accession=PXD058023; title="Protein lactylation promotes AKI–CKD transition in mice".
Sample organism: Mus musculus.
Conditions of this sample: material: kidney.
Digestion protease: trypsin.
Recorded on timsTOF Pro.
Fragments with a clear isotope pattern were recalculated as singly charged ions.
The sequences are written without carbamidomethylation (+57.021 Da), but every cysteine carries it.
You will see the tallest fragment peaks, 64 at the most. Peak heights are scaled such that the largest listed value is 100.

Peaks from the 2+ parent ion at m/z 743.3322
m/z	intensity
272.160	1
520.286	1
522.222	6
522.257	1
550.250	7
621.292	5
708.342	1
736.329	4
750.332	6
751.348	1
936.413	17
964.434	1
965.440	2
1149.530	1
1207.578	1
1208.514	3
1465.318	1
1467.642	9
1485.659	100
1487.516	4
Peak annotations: y(4) at 522.222; y(5) at 621.292; y(6) at 750.332; y(7) at 936.413; b(4) at 550.250; b(5) at 736.329; b(7) at 964.434; b(9) at 1208.514; a(4) at 522.257; precursor at 1485.659
Proposed sequence: YDGK[+86.0368]WEVDEMK
Probability correct: 90%
Molecular formula: C66H96N14O23S | Calculated mass: 1484.6493 Da | Share of listed intensity explained: 87% | Bonds covered: 5 of 10 | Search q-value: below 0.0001 | From protein: Calnexin (Canx, P35564) | Location: 101-111 | Taxon: Mus musculus | Residues the ladder does not order: Y1-K4, D8-E9, M10-K11